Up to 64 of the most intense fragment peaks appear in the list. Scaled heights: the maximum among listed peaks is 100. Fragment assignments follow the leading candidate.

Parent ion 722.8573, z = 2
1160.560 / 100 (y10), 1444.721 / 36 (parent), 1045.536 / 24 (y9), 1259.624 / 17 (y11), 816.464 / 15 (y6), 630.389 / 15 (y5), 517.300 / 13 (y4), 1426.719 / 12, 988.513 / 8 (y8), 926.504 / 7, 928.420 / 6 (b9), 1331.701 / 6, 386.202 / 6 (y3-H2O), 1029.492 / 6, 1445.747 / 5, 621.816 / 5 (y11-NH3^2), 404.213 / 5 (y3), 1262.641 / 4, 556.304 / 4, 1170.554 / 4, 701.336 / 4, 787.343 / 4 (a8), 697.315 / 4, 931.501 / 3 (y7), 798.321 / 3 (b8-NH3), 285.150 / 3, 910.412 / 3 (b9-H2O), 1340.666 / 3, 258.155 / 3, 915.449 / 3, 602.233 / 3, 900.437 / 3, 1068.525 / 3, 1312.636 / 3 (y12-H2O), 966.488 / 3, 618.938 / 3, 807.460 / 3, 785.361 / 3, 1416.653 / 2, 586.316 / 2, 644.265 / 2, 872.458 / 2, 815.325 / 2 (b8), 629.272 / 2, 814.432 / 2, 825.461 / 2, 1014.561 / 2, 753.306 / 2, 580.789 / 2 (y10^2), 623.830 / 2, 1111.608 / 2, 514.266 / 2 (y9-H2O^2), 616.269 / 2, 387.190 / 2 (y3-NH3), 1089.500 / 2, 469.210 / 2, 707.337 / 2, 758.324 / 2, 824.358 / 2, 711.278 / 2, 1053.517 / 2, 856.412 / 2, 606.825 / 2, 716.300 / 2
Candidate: NAVDGGDWIIQEK
Assignment confidence: confident
Modifications: none; Molecular formula: C63H97N17O22; Monoisotopic mass: 1443.6994 Da; Matched intensity: 67%; Cleavages seen: 9 of 12; From protein: Alpha-L-glutamate ligase-related protein ATP-grasp domain-containing protein (AM587_10017425, W2LLG0); Species: Phytophthora nicotianae

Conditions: Sample: Phytophthora nicotianae. Experimental condition: material: zoospore cell body membrane fraction; time: zoospore stage; medium: V8 liquid medium, then 2% water agar for 7 days, zoospores released in water; extract: membrane-enriched (Mem-PER), SDS-PAGE gel band in-gel tryptic digest. Peptides were produced with trypsin as the protease. Instrument for these spectra: timsTOF Pro.